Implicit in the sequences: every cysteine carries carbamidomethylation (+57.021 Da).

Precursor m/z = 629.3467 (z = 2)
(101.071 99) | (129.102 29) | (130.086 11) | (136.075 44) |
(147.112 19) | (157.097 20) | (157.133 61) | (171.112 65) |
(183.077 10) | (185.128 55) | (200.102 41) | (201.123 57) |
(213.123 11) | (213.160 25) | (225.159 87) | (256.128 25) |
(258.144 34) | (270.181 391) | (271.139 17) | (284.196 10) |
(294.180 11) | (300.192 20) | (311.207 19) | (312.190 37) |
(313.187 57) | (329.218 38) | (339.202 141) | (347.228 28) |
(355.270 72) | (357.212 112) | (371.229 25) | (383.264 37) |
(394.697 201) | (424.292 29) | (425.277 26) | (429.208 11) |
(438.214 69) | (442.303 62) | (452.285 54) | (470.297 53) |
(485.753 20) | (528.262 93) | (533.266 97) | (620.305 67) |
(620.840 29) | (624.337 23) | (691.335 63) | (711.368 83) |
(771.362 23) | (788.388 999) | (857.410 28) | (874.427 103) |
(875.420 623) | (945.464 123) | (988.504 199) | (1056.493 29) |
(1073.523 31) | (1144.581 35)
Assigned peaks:
- y5, 533.27
- y7, 691.34
- y8, 788.39
- y8^2, 394.70
- y9, 875.42
- y9^2, 438.21
- y10, 988.50
- b2, 171.11
- b3, 270.18
- b4, 383.26
- b5, 470.30
- y8-NH3, 771.36
- y9-H2O, 857.41
- y9-H2O^2, 429.21
- y10-H2O^2, 485.75
- b5-H2O, 452.29
- a4, 355.27
- a5, 442.30
- int GV-CO, 129.10
- int GV, 157.10
- int LS, 201.12
- int VL, 213.16
- int SPA, 256.13
- int VLS, 300.19
- int GVLS, 357.21
Match: LGVLSPASPSSSR
Estimated confidence: high
Explained intensity: 69% | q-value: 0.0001 | Organism: Nezara viridula
Further peaks fit a co-eluting peptide: LAQAYSNYSIK (2+), giving y1 147.11, b2 185.13, b3 313.19, y3 347.23, y5 624.34, y6 711.37, y7 874.43, y8 945.46, y9 1073.52

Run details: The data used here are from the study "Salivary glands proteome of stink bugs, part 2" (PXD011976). The biological source of the sample is Nezara viridula. The sample: material: salivary glands; sex and stage: mature female; extract: soluble protein extract, trypsin digest. Proteins were digested with trypsin. Acquired on Q Exactive Plus.